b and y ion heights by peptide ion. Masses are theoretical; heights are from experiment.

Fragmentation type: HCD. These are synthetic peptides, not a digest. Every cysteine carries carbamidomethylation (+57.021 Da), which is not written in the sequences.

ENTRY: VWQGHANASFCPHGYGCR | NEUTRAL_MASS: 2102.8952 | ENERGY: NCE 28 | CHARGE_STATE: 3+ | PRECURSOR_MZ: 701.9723
| Ion m/z | Intensity (%) | Ion |
| ---: | ---: | ---: |
| 175.1190 | 6 | y1 |
| 286.1550 | 26 | b2 |
| 375.1610 | 6 | y6^2 |
| 392.1711 | 5 | y3 |
| 414.2136 | 5 | b3 |
| 423.6874 | 28 | y7^2 |
| 471.2350 | 4 | b4 |
| 503.7027 | 9 | y8^2 |
| 555.2344 | 6 | y4 |
| 608.2939 | 14 | b5 |
| 612.2559 | 39 | y5 |
| 620.7529 | 6 | y10^2 |
| 679.3311 | 11 | b6 |
| 713.2930 | 14 | y12^2 |
| 746.8306 | 5 | b13^2 |
| 748.8115 | 35 | y13^2 |
| 749.3148 | 27 | y6 |
| 817.3410 | 20 | y14^2 |
| 845.8517 | 51 | y15^2 |
| 846.3676 | 100 | y7 |
| 864.4111 | 5 | b8 |
| 909.8810 | 29 | y16^2 |
| 951.4431 | 5 | b9 |
| 1006.3982 | 11 | y8 |
| 1098.5116 | 5 | b10 |
| 1258.5422 | 6 | b11 |

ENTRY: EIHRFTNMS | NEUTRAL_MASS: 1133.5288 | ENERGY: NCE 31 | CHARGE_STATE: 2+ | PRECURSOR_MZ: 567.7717
| Ion m/z | Intensity (%) | Ion |
| ---: | ---: | ---: |
| 106.0499 | 12 | y1 |
| 237.0903 | 31 | y2 |
| 243.1339 | 7 | b2 |
| 268.6506 | 1 | b4^2 |
| 342.1848 | 2 | b5^2 |
| 351.1333 | 5 | y3 |
| 380.1928 | 25 | b3 |
| 392.7086 | 10 | b6^2 |
| 446.7083 | 64 | y7^2 |
| 449.7301 | 100 | b7^2 |
| 452.1810 | 3 | y4 |
| 503.2504 | 10 | y8^2 |
| 515.2504 | 20 | b8^2 |
| 536.2939 | 15 | b4 |
| 599.2494 | 1 | y5 |
| 683.3624 | 7 | b5 |
| 755.3505 | 39 | y6 |
| 784.4100 | 16 | b6 |
| 892.4094 | 66 | y7 |
| 898.4530 | 82 | b7 |
| 1005.4935 | 1 | y8 |
| 1029.4934 | 5 | b8 |

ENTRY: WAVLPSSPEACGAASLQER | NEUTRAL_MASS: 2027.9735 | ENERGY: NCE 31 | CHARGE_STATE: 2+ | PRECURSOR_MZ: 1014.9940
| Ion m/z | Intensity (%) | Ion |
| ---: | ---: | ---: |
| 175.1190 | 6 | y1 |
| 258.1237 | 100 | b2 |
| 304.1616 | 2 | y2 |
| 357.1921 | 96 | b3 |
| 432.2201 | 6 | y3 |
| 470.2762 | 10 | b4 |
| 632.3362 | 6 | y5 |
| 644.8011 | 13 | y12^2 |
| 688.3171 | 5 | y13^2 |
| 703.3734 | 6 | y6 |
| 774.4105 | 3 | y7 |
| 780.3596 | 34 | y15^2 |
| 831.4319 | 9 | y8 |
| 836.9016 | 17 | y16^2 |
| 991.4626 | 11 | y9 |
| 1062.4996 | 13 | y10 |
| 1191.5422 | 3 | y11 |
| 1198.5562 | 3 | b11 |
| 1288.5950 | 41 | y12 |
| 1375.6271 | 11 | y13 |
| 1462.6591 | 10 | y14 |
| 1559.7118 | 90 | y15 |
| 1672.7959 | 5 | y16 |

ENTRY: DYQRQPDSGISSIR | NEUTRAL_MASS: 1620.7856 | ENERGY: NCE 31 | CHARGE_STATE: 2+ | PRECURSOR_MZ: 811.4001
| Ion m/z | Intensity (%) | Ion |
| ---: | ---: | ---: |
| 175.1190 | 30 | y1 |
| 407.1561 | 4 | b3 |
| 462.2671 | 4 | y4 |
| 563.2573 | 12 | b4 |
| 580.7702 | 4 | b10^2 |
| 608.3256 | 4 | y11^2 |
| 691.3158 | 7 | b5 |
| 719.4046 | 51 | y7 |
| 753.8866 | 100 | y13^2 |
| 903.3955 | 35 | b7 |
| 931.4843 | 25 | y9 |
| 1059.5430 | 9 | y10 |

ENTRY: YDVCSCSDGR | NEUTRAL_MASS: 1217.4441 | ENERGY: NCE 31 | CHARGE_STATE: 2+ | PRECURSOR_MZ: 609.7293
| Ion m/z | Intensity (%) | Ion |
| ---: | ---: | ---: |
| 175.1190 | 5 | y1 |
| 232.1404 | 26 | y2 |
| 279.0975 | 63 | b2 |
| 347.1674 | 4 | y3 |
| 378.1660 | 12 | b3 |
| 421.1500 | 11 | y7^2 |
| 434.1994 | 10 | y4 |
| 470.6842 | 6 | y8^2 |
| 538.1966 | 1 | b4 |
| 594.2300 | 22 | y5 |
| 681.2621 | 81 | y6 |
| 841.2927 | 100 | y7 |
| 940.3611 | 43 | y8 |
| 1055.3881 | 25 | y9 |

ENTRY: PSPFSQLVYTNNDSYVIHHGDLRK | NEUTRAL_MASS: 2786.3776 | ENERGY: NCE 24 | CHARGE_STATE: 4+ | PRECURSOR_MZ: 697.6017
| Ion m/z | Intensity (%) | Ion |
| ---: | ---: | ---: |
| 147.1128 | 11 | y1 |
| 185.0921 | 12 | b2 |
| 416.2980 | 10 | y3 |
| 590.2957 | 14 | y15^3 |
| 619.3436 | 7 | y10^2 |
| 644.3038 | 46 | b6 |
| 644.6501 | 17 | y16^3 |
| 662.8597 | 21 | y11^2 |
| 720.3731 | 16 | y12^2 |
| 757.3879 | 51 | b7 |
| 777.3946 | 26 | y13^2 |
| 834.4161 | 42 | y14^2 |
| 836.0873 | 9 | y21^3 |
| 856.4564 | 34 | b8 |
| 862.4642 | 14 | y7 |
| 868.4382 | 23 | y22^3 |
| 884.9399 | 68 | y15^2 |
| 897.4489 | 16 | y23^3 |
| 966.4716 | 100 | y16^2 |
| 1016.0058 | 16 | y17^2 |